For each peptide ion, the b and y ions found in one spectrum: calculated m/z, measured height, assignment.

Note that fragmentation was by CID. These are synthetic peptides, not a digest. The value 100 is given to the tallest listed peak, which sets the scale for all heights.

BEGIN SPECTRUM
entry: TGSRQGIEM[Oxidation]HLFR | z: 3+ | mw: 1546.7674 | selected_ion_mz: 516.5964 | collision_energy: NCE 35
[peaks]
159.076=4.35 b2|175.119=12.31 y1|218.139=1.41 y3^2|246.108=1.28 b3|286.669=49.41 y4^2|294.148=1.30 b6^2|
322.187=79.64 y2|350.690=11.76 b7^2|360.187=100.00 y5^2|402.210=16.54 b4|415.212=66.36 b8^2|424.708=40.67 y6^2|
435.271=91.99 y3|481.250=32.20 y7^2|488.729=46.95 b9^2|530.268=12.10 b5|557.259=43.85 b10^2|572.330=96.78 y4|
587.290=21.06 b6|613.801=53.08 b11^2|651.840=10.02 y10^2|687.335=33.13 b12^2|695.356=52.69 y11^2|700.374=48.58 b7|
719.366=31.62 y5|723.867=53.91 y12^2|829.416=84.91 b8|848.408=35.50 y6|961.492=2.06 y7|976.452=13.76 b9|
1018.514=0.97 y8|1113.511=1.47 b10|1146.572=0.35 y9
END SPECTRUM

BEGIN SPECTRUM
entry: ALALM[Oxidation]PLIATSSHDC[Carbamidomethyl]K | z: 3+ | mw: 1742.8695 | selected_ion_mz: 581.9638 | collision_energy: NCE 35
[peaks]
185.128=4.87 b2|256.166=4.26 b3|280.118=0.25 y4^2|307.143=1.66 y2|323.634=0.27 y5^2|367.150=0.27 y6^2|
369.250=1.85 b4|417.674=0.44 y7^2|422.170=0.20 y3|453.193=1.42 y8^2|509.735=0.95 y9^2|516.285=4.71 b5|
559.229=2.63 y4|566.277=1.76 y10^2|614.803=16.82 y11^2|646.261=0.38 y5|661.860=0.50 b13^2|688.321=14.03 y12^2|
719.374=2.53 b14^2|733.293=0.72 y6|744.863=25.68 y13^2|780.381=100.00 y14^2|834.341=0.27 y7|836.923=1.14 y15^2|
839.506=0.08 b8|905.378=0.76 y8|910.543=0.05 b9|1018.462=0.34 y9|1098.623=0.04 b11|1131.546=0.10 y10|
1228.599=0.33 y11
END SPECTRUM

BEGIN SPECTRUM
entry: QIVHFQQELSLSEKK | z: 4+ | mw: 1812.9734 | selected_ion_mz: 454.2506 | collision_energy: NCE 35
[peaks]
138.108=6.27 y2^2|147.113=3.38 y1|202.629=0.59 y3^2|231.138=4.76 y6^3|239.642=0.49 b4^2|242.150=2.52 b2|
246.145=12.38 y4^2|268.832=0.72 y7^3|275.208=19.48 y2|302.687=12.42 y5^2|311.847=1.35 y8^3|313.176=1.71 b5^2|
341.218=2.80 b3|346.203=16.52 y6^2|354.533=9.65 y9^3|377.206=5.33 b6^2|402.745=29.39 y7^2|404.250=8.86 y3|
441.235=20.96 b7^2|446.242=53.96 y11^3|467.266=12.21 y8^2|478.277=1.83 b4|491.282=100.00 y4|505.756=6.22 b8^2|
524.951=72.80 y13^3|531.295=22.47 y9^2|556.630=0.32 b14^3|562.646=7.94 y14^3|595.325=8.65 y10^2|604.366=21.48 y5|
605.814=10.58 b10^2|625.346=5.81 b5|662.356=1.10 b11^2|668.859=11.10 y11^2|691.398=22.69 y6|737.388=1.82 y12^2|
753.404=1.49 b6|770.394=0.80 b13^2|804.483=1.51 y7|933.525=0.46 y8|1061.584=0.57 y9|1323.706=0.11 b11
END SPECTRUM

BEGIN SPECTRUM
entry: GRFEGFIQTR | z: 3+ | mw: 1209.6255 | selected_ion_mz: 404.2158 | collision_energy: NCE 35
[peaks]
175.119=32.98 y1|181.103=0.03 b3^2|202.616=14.75 y3^2|214.130=2.23 b2|245.624=1.34 b4^2|259.158=73.63 y4^2|
274.135=2.21 b5^2|276.167=41.43 y2|332.692=11.38 y5^2|347.669=100.00 b6^2|361.198=6.90 b3|361.203=6.90 y6^2|
404.211=1.92 b7^2|404.225=1.92 y3|425.725=0.76 y7^2|468.240=35.16 b8^2|490.241=14.28 b4|499.259=10.52 y8^2|
517.309=68.80 y4|547.262=25.68 b5|577.309=0.15 y9^2|664.378=1.75 y5|694.331=94.87 b6|721.399=1.27 y6|
807.415=9.47 b7
END SPECTRUM

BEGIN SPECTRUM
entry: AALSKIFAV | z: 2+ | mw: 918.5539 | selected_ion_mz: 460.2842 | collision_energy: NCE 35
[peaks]
143.081=14.73 b2|189.123=17.79 y2|256.166=20.51 b3|336.192=15.77 y3|343.198=13.26 b4|366.226=0.82 b7^2|
389.247=100.00 y7^2|401.745=20.94 b8^2|424.766=4.31 y8^2|449.276=9.62 y4|471.293=6.81 b5|577.371=18.93 y5|
584.377=23.00 b6|664.403=75.54 y6|731.445=36.45 b7|777.487=85.69 y7|802.482=63.77 b8|848.524=1.92 y8
END SPECTRUM

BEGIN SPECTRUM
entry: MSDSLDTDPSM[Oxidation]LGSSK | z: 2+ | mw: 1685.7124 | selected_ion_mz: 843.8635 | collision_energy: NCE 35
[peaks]
321.177=3.67 y3|334.107=3.21 b3|378.198=7.41 y4|421.139=3.78 b4|469.218=1.73 y9^2|491.282=9.30 y5|
534.223=11.54 b5|577.256=1.11 y11^2|633.798=1.49 y12^2|638.318=3.96 y6|649.250=15.08 b6|677.314=2.66 y13^2|
725.350=6.17 y7|734.827=6.35 y14^2|750.297=14.86 b7|778.343=5.66 y15^2|822.403=100.00 y8|865.324=35.84 b8|
937.430=40.87 y9|962.377=1.63 b9|1038.477=36.25 y10|1049.409=2.37 b10|1153.504=63.53 y11|1196.445=6.31 b11|
1266.588=11.66 y12|1309.529=10.95 b12|1353.620=4.87 y13|1366.550=3.67 b13|1453.582=3.41 b14|1468.647=0.80 y14|
1540.614=1.68 b15|1555.679=0.43 y15
END SPECTRUM

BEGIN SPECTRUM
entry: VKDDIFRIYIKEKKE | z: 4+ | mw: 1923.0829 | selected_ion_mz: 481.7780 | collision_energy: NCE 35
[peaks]
138.581=0.02 y2^2|148.060=0.77 y1|172.102=0.02 b3^2|202.629=0.03 y3^2|221.134=0.01 y5^3|228.171=1.42 b2|
258.829=0.30 y6^3|267.150=0.28 y4^2|276.155=1.53 y2|286.158=0.01 b5^2|313.183=0.06 y7^3|331.198=0.95 y5^2|
343.198=0.77 b3|350.878=0.11 y8^3|387.740=0.80 y6^2|402.912=0.11 y9^3|404.250=1.59 y3|421.908=0.08 b10^3|
437.743=0.24 b7^2|451.934=0.42 y10^3|458.225=3.85 b4|469.271=0.20 y7^2|489.629=0.10 y11^3|494.285=0.33 b8^2|
507.621=0.66 b12^3|525.813=0.47 y8^2|527.971=7.86 y12^3|533.293=2.82 y4|550.319=2.03 b13^3|566.314=100.00 y13^3|
571.309=0.37 b5|575.816=2.93 b9^2|603.864=15.73 y9^2|632.358=3.25 b10^2|661.388=2.68 y5|677.398=3.25 y10^2|
696.406=0.95 b11^2|718.377=0.98 b6|733.940=1.89 y11^2|774.472=0.70 y6|791.454=1.58 y12^2|824.975=1.04 b13^2|
848.967=3.42 y13^2|889.022=0.01 b14^2|937.535=0.14 y7|987.562=0.06 b8|1050.619=0.02 y8|1150.625=0.14 b9|
1206.720=0.02 y9|1263.710=0.14 b10
END SPECTRUM